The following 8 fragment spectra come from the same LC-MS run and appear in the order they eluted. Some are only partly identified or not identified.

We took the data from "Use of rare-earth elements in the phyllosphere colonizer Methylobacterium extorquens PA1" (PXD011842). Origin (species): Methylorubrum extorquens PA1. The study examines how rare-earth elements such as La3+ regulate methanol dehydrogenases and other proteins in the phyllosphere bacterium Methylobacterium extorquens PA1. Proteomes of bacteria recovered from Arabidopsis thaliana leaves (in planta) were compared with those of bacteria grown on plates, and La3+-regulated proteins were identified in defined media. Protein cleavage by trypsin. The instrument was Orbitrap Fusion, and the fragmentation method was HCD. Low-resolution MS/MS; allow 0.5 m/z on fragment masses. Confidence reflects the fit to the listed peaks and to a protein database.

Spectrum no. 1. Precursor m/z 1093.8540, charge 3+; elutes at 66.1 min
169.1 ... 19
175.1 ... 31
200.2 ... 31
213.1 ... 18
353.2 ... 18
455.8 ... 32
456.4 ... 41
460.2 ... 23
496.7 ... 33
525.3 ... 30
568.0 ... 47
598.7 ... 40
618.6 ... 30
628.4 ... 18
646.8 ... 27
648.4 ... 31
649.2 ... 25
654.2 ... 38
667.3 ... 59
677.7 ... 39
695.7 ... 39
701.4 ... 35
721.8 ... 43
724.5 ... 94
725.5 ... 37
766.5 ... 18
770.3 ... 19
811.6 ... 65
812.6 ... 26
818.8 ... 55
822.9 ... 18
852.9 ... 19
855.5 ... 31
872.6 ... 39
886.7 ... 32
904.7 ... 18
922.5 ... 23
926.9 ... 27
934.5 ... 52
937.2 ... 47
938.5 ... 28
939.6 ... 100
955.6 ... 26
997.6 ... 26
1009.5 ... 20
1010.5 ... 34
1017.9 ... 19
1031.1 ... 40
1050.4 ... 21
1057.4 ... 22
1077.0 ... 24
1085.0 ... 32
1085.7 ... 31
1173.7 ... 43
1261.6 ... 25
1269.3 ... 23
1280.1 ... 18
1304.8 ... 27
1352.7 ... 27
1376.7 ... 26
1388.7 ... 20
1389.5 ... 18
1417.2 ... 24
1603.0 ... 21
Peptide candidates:
  VYGQQQVMAHQMSISMAQSYAQSGPNPALR as its M+1 isotope | 0.50
  VYGQQQ(deam)VMAHQMSISMAQSYAQSGPNPALR | 0.15
  VYGQQQVMAHQMSISMAQ(deam)SYAQSGPNPALR | 0.05
Neutral mass: 3278.540 Da (M+1 peak)
Peak assignments under the best match:
169.1 ... 19 unknown
175.1 ... 31 y1+
200.2 ... 31 unknown
213.1 ... 18 unknown
353.2 ... 18 unknown
455.8 ... 32 unknown
456.4 ... 41 y4+
460.2 ... 23 unknown
496.7 ... 33 unknown
525.3 ... 30 unknown
568.0 ... 47 unknown
598.7 ... 40 unknown
618.6 ... 30 unknown
628.4 ... 18 unknown
646.8 ... 27 unknown
648.4 ... 31 unknown
649.2 ... 25 unknown
654.2 ... 38 unknown
667.3 ... 59 y6+
677.7 ... 39 unknown
695.7 ... 39 unknown
701.4 ... 35 b12++
721.8 ... 43 unknown
724.5 ... 94 y7+
725.5 ... 37 y7+ isotope
766.5 ... 18 unknown
770.3 ... 19 unknown
811.6 ... 65 y8+
812.6 ... 26 y8+ isotope
818.8 ... 55 unknown
822.9 ... 18 unknown
852.9 ... 19 unknown
855.5 ... 31 unknown
872.6 ... 39 unknown
886.7 ... 32 unknown
904.7 ... 18 unknown
922.5 ... 23 y9-NH3+
926.9 ... 27 unknown
934.5 ... 52 b8+
937.2 ... 47 b17-H2O++
938.5 ... 28 unknown
939.6 ... 100 y9+
955.6 ... 26 unknown
997.6 ... 26 unknown
1009.5 ... 20 unknown
1010.5 ... 34 unknown
1017.9 ... 19 unknown
1031.1 ... 40 unknown
1050.4 ... 21 unknown
1057.4 ... 22 unknown
1077.0 ... 24 unknown
1085.0 ... 32 unknown
1085.7 ... 31 unknown
1173.7 ... 43 y11+
1261.6 ... 25 unknown
1269.3 ... 23 b23-H2O++
1280.1 ... 18 unknown
1304.8 ... 27 unknown
1352.7 ... 27 unknown
1376.7 ... 26 unknown
1388.7 ... 20 y13+
1389.5 ... 18 y13+ isotope
1417.2 ... 24 unknown
1603.0 ... 21 unknown

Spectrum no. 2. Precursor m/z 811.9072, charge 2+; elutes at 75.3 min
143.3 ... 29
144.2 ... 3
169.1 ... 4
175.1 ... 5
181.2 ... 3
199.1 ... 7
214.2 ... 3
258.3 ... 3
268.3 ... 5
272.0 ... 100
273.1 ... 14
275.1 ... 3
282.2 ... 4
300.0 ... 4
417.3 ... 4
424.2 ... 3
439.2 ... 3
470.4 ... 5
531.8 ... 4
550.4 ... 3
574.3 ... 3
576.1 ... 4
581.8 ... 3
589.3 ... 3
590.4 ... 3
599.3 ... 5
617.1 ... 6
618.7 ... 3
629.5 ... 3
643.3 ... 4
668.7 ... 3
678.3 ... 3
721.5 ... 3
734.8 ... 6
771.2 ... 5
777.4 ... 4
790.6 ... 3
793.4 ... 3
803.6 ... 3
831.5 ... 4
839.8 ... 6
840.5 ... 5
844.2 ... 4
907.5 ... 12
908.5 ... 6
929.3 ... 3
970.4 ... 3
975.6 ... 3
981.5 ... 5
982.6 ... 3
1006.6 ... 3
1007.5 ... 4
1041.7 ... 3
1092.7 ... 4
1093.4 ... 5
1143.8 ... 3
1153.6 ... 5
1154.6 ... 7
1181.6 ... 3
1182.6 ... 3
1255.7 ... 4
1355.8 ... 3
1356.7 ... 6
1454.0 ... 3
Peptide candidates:
  (cam)-LPTTFVDYEIDPR | 0.70
Neutral mass: 1621.800 Da
Peak assignments:
143.3 ... 29 a1+
144.2 ... 3 unknown
169.1 ... 4 unknown
175.1 ... 5 y1+
181.2 ... 3 unknown
199.1 ... 7 unknown
214.2 ... 3 unknown
258.3 ... 3 unknown
268.3 ... 5 b2+
272.0 ... 100 y2+
273.1 ... 14 unknown
275.1 ... 3 unknown
282.2 ... 4 unknown
300.0 ... 4 unknown
417.3 ... 4 unknown
424.2 ... 3 unknown
439.2 ... 3 unknown
470.4 ... 5 b4+
531.8 ... 4 unknown
550.4 ... 3 unknown
574.3 ... 3 unknown
576.1 ... 4 unknown
581.8 ... 3 unknown
589.3 ... 3 a5+
590.4 ... 3 unknown
599.3 ... 5 b5-H2O+
617.1 ... 6 unknown
618.7 ... 3 unknown
629.5 ... 3 y5+
643.3 ... 4 unknown
668.7 ... 3 unknown
678.3 ... 3 unknown
721.5 ... 3 unknown
734.8 ... 6 unknown
771.2 ... 5 unknown
777.4 ... 4 unknown
790.6 ... 3 unknown
793.4 ... 3 unknown
803.6 ... 3 unknown
831.5 ... 4 b7+
839.8 ... 6 unknown
840.5 ... 5 unknown
844.2 ... 4 unknown
907.5 ... 12 y7+
908.5 ... 6 y7+ isotope
929.3 ... 3 unknown
970.4 ... 3 unknown
975.6 ... 3 unknown
981.5 ... 5 unknown
982.6 ... 3 unknown
1006.6 ... 3 y8+
1007.5 ... 4 unknown
1041.7 ... 3 unknown
1092.7 ... 4 unknown
1093.4 ... 5 unknown
1143.8 ... 3 unknown
1153.6 ... 5 y9+
1154.6 ... 7 unknown
1181.6 ... 3 unknown
1182.6 ... 3 unknown
1255.7 ... 4 unknown
1355.8 ... 3 y11+
1356.7 ... 6 unknown
1454.0 ... 3 unknown

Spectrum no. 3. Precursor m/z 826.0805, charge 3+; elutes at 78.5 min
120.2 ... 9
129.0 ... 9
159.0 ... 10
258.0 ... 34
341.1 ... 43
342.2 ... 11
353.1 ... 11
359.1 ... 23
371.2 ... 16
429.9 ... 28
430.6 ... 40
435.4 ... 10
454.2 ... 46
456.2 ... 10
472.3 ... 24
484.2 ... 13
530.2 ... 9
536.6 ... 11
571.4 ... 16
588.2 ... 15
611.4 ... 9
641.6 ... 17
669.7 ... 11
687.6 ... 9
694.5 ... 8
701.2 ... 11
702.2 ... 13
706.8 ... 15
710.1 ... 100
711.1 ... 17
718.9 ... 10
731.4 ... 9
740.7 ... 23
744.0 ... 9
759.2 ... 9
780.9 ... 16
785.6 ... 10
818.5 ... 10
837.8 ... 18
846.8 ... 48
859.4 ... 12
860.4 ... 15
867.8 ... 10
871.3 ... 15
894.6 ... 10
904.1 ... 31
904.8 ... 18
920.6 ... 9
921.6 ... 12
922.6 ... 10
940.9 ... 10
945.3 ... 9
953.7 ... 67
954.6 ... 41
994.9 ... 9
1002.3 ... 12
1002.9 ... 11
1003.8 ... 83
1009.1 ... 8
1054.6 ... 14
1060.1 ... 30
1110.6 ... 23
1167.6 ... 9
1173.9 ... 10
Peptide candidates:
  (carb)-DVTLVVDGTDHPIPDVGEGWRR | 0.85
Modified residues: carbamylation on the N-terminus
Molecular formula: C107H166N32O36
Calculated mass: 2475.2143 Da
Bonds covered: 9 of 21
Neutral mass: 2475.220 Da
Order not fixed by the main ion series: D1-V2, G8-D10, P12-D15, V16-R22
Peak assignments:
120.2 ... 9 unknown
129.0 ... 9 unknown
159.0 ... 10 unknown
258.0 ... 34 b2+
341.1 ... 43 b3-H2O+
342.2 ... 11 unknown
353.1 ... 11 unknown
359.1 ... 23 b3+
371.2 ... 16 unknown
429.9 ... 28 unknown
430.6 ... 40 y7++
435.4 ... 10 unknown
454.2 ... 46 b4-H2O+
456.2 ... 10 unknown
472.3 ... 24 b4+
484.2 ... 13 unknown
530.2 ... 9 unknown
536.6 ... 11 unknown
571.4 ... 16 b5+
588.2 ... 15 unknown
611.4 ... 9 unknown
641.6 ... 17 y11++
669.7 ... 11 unknown
687.6 ... 9 unknown
694.5 ... 8 b13-H2O++
701.2 ... 11 unknown
702.2 ... 13 unknown
706.8 ... 15 y19+++
710.1 ... 100 y12++
711.1 ... 17 unknown
718.9 ... 10 unknown
731.4 ... 9 unknown
740.7 ... 23 unknown
744.0 ... 9 unknown
759.2 ... 9 unknown
780.9 ... 16 unknown
785.6 ... 10 b7+
818.5 ... 10 unknown
837.8 ... 18 unknown
846.8 ... 48 y15++
859.4 ... 12 y7+
860.4 ... 15 unknown
867.8 ... 10 unknown
871.3 ... 15 unknown
894.6 ... 10 unknown
904.1 ... 31 y16++
904.8 ... 18 unknown
920.6 ... 9 unknown
921.6 ... 12 unknown
922.6 ... 10 unknown
940.9 ... 10 unknown
945.3 ... 9 unknown
953.7 ... 67 y17++
954.6 ... 41 unknown
994.9 ... 9 unknown
1002.3 ... 12 unknown
1002.9 ... 11 y18++
1003.8 ... 83 unknown
1009.1 ... 8 unknown
1054.6 ... 14 unknown
1060.1 ... 30 unknown
1110.6 ... 23 unknown
1167.6 ... 9 unknown
1173.9 ... 10 unknown

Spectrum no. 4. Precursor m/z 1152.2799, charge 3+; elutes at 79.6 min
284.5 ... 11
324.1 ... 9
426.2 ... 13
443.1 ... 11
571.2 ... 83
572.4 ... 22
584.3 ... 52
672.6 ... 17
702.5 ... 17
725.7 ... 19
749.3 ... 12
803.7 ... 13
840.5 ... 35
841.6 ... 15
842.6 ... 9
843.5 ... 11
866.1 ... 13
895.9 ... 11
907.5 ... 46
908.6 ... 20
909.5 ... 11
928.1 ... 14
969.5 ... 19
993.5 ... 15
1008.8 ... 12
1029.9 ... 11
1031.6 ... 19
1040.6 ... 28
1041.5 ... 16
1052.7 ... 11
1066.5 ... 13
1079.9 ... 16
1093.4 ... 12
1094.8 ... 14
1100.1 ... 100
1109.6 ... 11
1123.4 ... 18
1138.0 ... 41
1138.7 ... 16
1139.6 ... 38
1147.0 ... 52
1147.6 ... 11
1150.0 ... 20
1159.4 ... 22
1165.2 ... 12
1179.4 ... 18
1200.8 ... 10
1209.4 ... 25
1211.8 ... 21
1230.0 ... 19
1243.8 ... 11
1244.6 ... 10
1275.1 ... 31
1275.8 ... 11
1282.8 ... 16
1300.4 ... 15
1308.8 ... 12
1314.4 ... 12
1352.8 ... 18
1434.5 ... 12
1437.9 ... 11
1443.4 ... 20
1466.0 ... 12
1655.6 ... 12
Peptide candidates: unidentified
Neutral mass: 3453.818 Da

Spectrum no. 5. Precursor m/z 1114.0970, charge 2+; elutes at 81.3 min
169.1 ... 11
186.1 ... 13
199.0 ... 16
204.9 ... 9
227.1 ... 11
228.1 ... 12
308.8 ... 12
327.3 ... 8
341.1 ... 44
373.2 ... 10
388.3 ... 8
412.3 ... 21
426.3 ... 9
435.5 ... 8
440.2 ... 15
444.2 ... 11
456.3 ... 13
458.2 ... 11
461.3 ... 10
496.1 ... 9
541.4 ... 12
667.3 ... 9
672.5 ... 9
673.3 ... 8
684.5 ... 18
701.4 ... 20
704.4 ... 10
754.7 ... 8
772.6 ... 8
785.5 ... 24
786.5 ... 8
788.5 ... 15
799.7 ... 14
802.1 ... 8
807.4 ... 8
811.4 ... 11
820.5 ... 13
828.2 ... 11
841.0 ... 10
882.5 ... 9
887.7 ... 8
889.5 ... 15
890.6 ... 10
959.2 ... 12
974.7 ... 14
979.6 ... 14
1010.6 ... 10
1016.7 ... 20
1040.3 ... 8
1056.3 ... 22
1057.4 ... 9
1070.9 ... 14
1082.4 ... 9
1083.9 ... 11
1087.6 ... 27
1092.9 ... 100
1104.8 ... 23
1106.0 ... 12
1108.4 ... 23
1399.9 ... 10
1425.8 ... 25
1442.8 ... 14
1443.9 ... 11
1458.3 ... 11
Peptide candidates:
  ILNVEDTPSK(carb)AEVSGAEALLK | 0.90
Modified residues: carbamylation on K10
Molecular formula: C96H163N25O35
Calculated mass: 2226.1743 Da
Bonds covered: 13 of 20
Neutral mass: 2226.179 Da
Order not fixed by the main ion series: E5-D6, S9-K10, G15-E17, L19-K21
Peak assignments:
169.1 ... 11 unknown
186.1 ... 13 unknown
199.0 ... 16 a2+
204.9 ... 9 unknown
227.1 ... 11 b2+
228.1 ... 12 unknown
308.8 ... 12 unknown
327.3 ... 8 unknown
341.1 ... 44 b3+
373.2 ... 10 y3+
388.3 ... 8 unknown
412.3 ... 21 a4+
426.3 ... 9 y4-H2O+
435.5 ... 8 unknown
440.2 ... 15 b4+
444.2 ... 11 y4+
456.3 ... 13 unknown
458.2 ... 11 unknown
461.3 ... 10 unknown
496.1 ... 9 unknown
541.4 ... 12 a5+
667.3 ... 9 b6-NH3+
672.5 ... 9 unknown
673.3 ... 8 unknown
684.5 ... 18 b6+ or y7-NH3+
701.4 ... 20 y7+
704.4 ... 10 unknown
754.7 ... 8 unknown
772.6 ... 8 y15++
785.5 ... 24 b7+
786.5 ... 8 b7+ isotope
788.5 ... 15 y8+
799.7 ... 14 unknown
802.1 ... 8 unknown
807.4 ... 8 unknown
811.4 ... 11 unknown
820.5 ... 13 unknown
828.2 ... 11 unknown
841.0 ... 10 unknown
882.5 ... 9 b8+
887.7 ... 8 y9+
889.5 ... 15 unknown
890.6 ... 10 unknown
959.2 ... 12 unknown
974.7 ... 14 unknown
979.6 ... 14 unknown
1010.6 ... 10 unknown
1016.7 ... 20 y10+
1040.3 ... 8 unknown
1056.3 ... 22 unknown
1057.4 ... 9 unknown
1070.9 ... 14 unknown
1082.4 ... 9 unknown
1083.9 ... 11 unknown
1087.6 ... 27 y11+
1092.9 ... 100 unknown
1104.8 ... 23 unknown
1106.0 ... 12 unknown
1108.4 ... 23 unknown
1399.9 ... 10 unknown
1425.8 ... 25 y14-NH3+
1442.8 ... 14 y14+
1443.9 ... 11 y14+ isotope
1458.3 ... 11 unknown

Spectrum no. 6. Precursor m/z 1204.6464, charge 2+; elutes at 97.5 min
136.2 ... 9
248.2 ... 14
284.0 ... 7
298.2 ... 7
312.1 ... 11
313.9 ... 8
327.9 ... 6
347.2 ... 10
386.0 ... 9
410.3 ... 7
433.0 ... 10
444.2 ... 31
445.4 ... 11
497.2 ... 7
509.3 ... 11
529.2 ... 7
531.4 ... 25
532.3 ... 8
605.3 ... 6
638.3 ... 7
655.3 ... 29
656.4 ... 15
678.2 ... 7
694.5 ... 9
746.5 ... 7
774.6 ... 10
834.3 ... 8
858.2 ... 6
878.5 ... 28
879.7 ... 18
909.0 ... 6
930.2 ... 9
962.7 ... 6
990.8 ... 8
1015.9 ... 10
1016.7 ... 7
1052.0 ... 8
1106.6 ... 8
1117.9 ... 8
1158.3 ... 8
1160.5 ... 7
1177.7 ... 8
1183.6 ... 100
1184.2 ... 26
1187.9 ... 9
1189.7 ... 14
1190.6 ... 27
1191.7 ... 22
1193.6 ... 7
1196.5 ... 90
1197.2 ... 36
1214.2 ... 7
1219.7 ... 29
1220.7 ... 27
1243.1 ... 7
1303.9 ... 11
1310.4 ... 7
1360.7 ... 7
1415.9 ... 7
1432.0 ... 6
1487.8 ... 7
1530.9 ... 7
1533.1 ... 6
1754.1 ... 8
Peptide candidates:
  (carb)-NRPEDAPIGLIPVDALYSPVTK | 0.80
Neutral mass: 2407.278 Da
Peak assignments:
136.2 ... 9 imm(Y)
248.2 ... 14 y2+
284.0 ... 7 unknown
298.2 ... 7 unknown
312.1 ... 11 unknown
313.9 ... 8 unknown
327.9 ... 6 unknown
347.2 ... 10 y3+
386.0 ... 9 unknown
410.3 ... 7 unknown
433.0 ... 10 unknown
444.2 ... 31 y4+
445.4 ... 11 unknown
497.2 ... 7 unknown
509.3 ... 11 unknown
529.2 ... 7 unknown
531.4 ... 25 y5+
532.3 ... 8 y5+ isotope
605.3 ... 6 unknown
638.3 ... 7 b5-NH3+
655.3 ... 29 b5+
656.4 ... 15 b5+ isotope
678.2 ... 7 unknown
694.5 ... 9 y6+
746.5 ... 7 unknown
774.6 ... 10 unknown
834.3 ... 8 unknown
858.2 ... 6 unknown
878.5 ... 28 y8+
879.7 ... 18 unknown
909.0 ... 6 unknown
930.2 ... 9 unknown
962.7 ... 6 unknown
990.8 ... 8 y19-H2O++
1015.9 ... 10 unknown
1016.7 ... 7 unknown
1052.0 ... 8 unknown
1106.6 ... 8 b10+
1117.9 ... 8 unknown
1158.3 ... 8 unknown
1160.5 ... 7 unknown
1177.7 ... 8 unknown
1183.6 ... 100 unknown
1184.2 ... 26 unknown
1187.9 ... 9 unknown
1189.7 ... 14 y11+
1190.6 ... 27 unknown
1191.7 ... 22 unknown
1193.6 ... 7 unknown
1196.5 ... 90 p-NH3++
1197.2 ... 36 unknown
1214.2 ... 7 unknown
1219.7 ... 29 b11+
1220.7 ... 27 b11+ isotope
1243.1 ... 7 unknown
1303.9 ... 11 unknown
1310.4 ... 7 unknown
1360.7 ... 7 unknown
1415.9 ... 7 unknown
1432.0 ... 6 unknown
1487.8 ... 7 unknown
1530.9 ... 7 b14+
1533.1 ... 6 unknown
1754.1 ... 8 y17+

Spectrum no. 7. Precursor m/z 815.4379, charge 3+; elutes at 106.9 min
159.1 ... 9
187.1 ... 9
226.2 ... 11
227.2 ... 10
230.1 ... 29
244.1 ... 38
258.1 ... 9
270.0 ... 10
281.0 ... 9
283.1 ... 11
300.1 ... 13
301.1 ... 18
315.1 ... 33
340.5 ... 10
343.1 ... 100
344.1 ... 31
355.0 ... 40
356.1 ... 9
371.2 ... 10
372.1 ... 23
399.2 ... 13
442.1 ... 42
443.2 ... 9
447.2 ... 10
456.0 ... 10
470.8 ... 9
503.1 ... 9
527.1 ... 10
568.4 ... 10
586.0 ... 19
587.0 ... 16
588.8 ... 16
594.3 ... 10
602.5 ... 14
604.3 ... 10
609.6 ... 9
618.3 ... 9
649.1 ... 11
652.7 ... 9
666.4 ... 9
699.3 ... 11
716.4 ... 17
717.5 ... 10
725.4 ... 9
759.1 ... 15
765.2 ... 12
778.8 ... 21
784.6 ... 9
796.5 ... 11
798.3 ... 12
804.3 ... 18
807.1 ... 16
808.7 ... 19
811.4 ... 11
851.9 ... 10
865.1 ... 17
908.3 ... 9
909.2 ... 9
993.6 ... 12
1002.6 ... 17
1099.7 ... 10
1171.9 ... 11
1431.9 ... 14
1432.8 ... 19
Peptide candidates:
  (carb)-ADLVSTLNGVFNANAVVVVAHYK | 0.35
Neutral mass: 2443.292 Da
Peak assignments:
159.1 ... 9 unknown
187.1 ... 9 unknown
226.2 ... 11 unknown
227.2 ... 10 unknown
230.1 ... 29 b2+
244.1 ... 38 unknown
258.1 ... 9 unknown
270.0 ... 10 unknown
281.0 ... 9 unknown
283.1 ... 11 unknown
300.1 ... 13 unknown
301.1 ... 18 unknown
315.1 ... 33 a3+
340.5 ... 10 unknown
343.1 ... 100 b3+
344.1 ... 31 unknown
355.0 ... 40 unknown
356.1 ... 9 unknown
371.2 ... 10 unknown
372.1 ... 23 unknown
399.2 ... 13 unknown
442.1 ... 42 b4+
443.2 ... 9 b4+ isotope
447.2 ... 10 y3+
456.0 ... 10 unknown
470.8 ... 9 unknown
503.1 ... 9 unknown
527.1 ... 10 unknown
568.4 ... 10 unknown
586.0 ... 19 y11++
587.0 ... 16 unknown
588.8 ... 16 unknown
594.3 ... 10 unknown
602.5 ... 14 unknown
604.3 ... 10 unknown
609.6 ... 9 unknown
618.3 ... 9 unknown
649.1 ... 11 unknown
652.7 ... 9 unknown
666.4 ... 9 unknown
699.3 ... 11 y6-NH3+
716.4 ... 17 y6+ or y13++
717.5 ... 10 unknown
725.4 ... 9 b7-H2O+
759.1 ... 15 unknown
765.2 ... 12 unknown
778.8 ... 21 unknown
784.6 ... 9 unknown
796.5 ... 11 unknown
798.3 ... 12 unknown
804.3 ... 18 unknown
807.1 ... 16 unknown
808.7 ... 19 unknown
811.4 ... 11 unknown
851.9 ... 10 y16++
865.1 ... 17 b17++
908.3 ... 9 y17++
909.2 ... 9 unknown
993.6 ... 12 unknown
1002.6 ... 17 unknown
1099.7 ... 10 y10+
1171.9 ... 11 unknown
1431.9 ... 14 y13+
1432.8 ... 19 unknown

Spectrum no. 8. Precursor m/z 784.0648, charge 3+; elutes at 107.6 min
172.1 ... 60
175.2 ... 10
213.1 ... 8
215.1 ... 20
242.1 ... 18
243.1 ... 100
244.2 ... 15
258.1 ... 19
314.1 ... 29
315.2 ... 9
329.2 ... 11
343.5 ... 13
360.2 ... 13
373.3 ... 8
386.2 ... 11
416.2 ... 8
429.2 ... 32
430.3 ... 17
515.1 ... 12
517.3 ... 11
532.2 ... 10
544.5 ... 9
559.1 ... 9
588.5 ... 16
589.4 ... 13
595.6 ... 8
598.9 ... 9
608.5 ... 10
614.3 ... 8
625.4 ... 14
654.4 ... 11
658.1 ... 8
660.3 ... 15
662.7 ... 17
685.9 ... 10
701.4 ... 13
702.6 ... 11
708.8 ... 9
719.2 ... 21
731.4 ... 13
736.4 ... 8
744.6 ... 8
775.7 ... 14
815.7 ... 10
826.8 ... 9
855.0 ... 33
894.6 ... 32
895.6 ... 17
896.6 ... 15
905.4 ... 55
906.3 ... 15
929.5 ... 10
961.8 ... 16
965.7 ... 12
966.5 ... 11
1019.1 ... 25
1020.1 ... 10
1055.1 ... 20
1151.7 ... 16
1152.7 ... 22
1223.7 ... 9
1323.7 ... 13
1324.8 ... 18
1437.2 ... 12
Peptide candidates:
  (carb)-GAAADLTGTLLTAWAYAGAGDGKR | 0.90
Modified residues: carbamylation on the N-terminus
Molecular formula: C102H160N30O34
Calculated mass: 2349.1713 Da
Bonds covered: 16 of 23
Neutral mass: 2349.173 Da
Order not fixed by the main ion series: G1-A2, T7-T9, T12-A13, G18-A19, G20-D21, G22-K23
Peak assignments:
172.1 ... 60 b2+
175.2 ... 10 y1+
213.1 ... 8 unknown
215.1 ... 20 a3+ or b5++
242.1 ... 18 unknown
243.1 ... 100 b3+
244.2 ... 15 unknown
258.1 ... 19 unknown
314.1 ... 29 b4+
315.2 ... 9 unknown
329.2 ... 11 unknown
343.5 ... 13 unknown
360.2 ... 13 y3+
373.3 ... 8 unknown
386.2 ... 11 unknown
416.2 ... 8 unknown
429.2 ... 32 b5+
430.3 ... 17 unknown
515.1 ... 12 unknown
517.3 ... 11 unknown
532.2 ... 10 y5+
544.5 ... 9 unknown
559.1 ... 9 unknown
588.5 ... 16 unknown
589.4 ... 13 unknown
595.6 ... 8 unknown
598.9 ... 9 unknown
608.5 ... 10 unknown
614.3 ... 8 unknown
625.4 ... 14 b7-H2O+
654.4 ... 11 unknown
658.1 ... 8 unknown
660.3 ... 15 y7+
662.7 ... 17 y13++
685.9 ... 10 unknown
701.4 ... 13 unknown
702.6 ... 11 unknown
708.8 ... 9 unknown
719.2 ... 21 y14++
731.4 ... 13 y8+
736.4 ... 8 unknown
744.6 ... 8 unknown
775.7 ... 14 y15++
815.7 ... 10 unknown
826.8 ... 9 unknown
855.0 ... 33 unknown
894.6 ... 32 y9+
895.6 ... 17 y9+ isotope
896.6 ... 15 unknown
905.4 ... 55 y18++
906.3 ... 15 unknown
929.5 ... 10 b20-H2O++
961.8 ... 16 y19++
965.7 ... 12 y10+
966.5 ... 11 unknown
1019.1 ... 25 y20++
1020.1 ... 10 unknown
1055.1 ... 20 unknown
1151.7 ... 16 y11+
1152.7 ... 22 unknown
1223.7 ... 9 unknown
1323.7 ... 13 y13+
1324.8 ... 18 unknown
1437.2 ... 12 unknown